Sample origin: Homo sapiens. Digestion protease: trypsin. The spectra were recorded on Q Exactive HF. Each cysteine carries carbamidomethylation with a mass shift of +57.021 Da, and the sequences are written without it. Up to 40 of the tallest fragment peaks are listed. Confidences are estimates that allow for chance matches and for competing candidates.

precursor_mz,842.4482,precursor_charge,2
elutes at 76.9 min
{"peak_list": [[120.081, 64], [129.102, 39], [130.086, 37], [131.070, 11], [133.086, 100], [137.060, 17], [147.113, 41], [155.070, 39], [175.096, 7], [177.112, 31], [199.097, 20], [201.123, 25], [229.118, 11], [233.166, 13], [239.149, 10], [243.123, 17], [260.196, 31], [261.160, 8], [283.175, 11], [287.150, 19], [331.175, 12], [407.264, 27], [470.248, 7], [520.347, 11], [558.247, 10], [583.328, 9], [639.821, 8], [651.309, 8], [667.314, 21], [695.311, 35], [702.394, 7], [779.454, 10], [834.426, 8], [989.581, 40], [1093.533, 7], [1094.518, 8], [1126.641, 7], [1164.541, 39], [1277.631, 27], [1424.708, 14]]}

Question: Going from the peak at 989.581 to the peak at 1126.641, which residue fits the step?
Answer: A residue mass of 137.059, that of histidine (H), matches the observed gap of 137.060.

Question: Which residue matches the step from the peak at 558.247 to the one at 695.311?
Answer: Gap of 137.064 observed, consistent with residue mass 137.059 for histidine (H).

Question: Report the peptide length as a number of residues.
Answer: The peptide has 15 residues.

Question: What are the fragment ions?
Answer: [(147.113, "y1+ +K"), (260.196, "y2+ +L"), (407.264, "y3+ +F"), (520.347, "y4+ +I"), (779.454, "y7+ +GMA"), (989.581, "y9+ +PL"), (1126.641, "y10+ +H"), (229.118, "b2+ +DL"), (558.247, "b5+ +SQN"), (695.311, "b6+ +H"), (1164.541, "b11+"), (1277.631, "b12+ +I"), (1424.708, "b13+ +F"), (129.102, "y1-H2O+"), (130.086, "y1-NH3+"), (201.123, "a2+"), (667.314, "a6+"), (233.166, "internal-IF-CO"), (261.160, "internal-IF"), (583.328, "internal-PLGMAI"), (120.081, "Imm-F")]

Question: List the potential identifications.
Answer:
- DLSQNHPLGMAIFLK, probability 99%

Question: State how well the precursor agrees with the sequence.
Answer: Expected m/z 842.4480; deviation +0.3 ppm.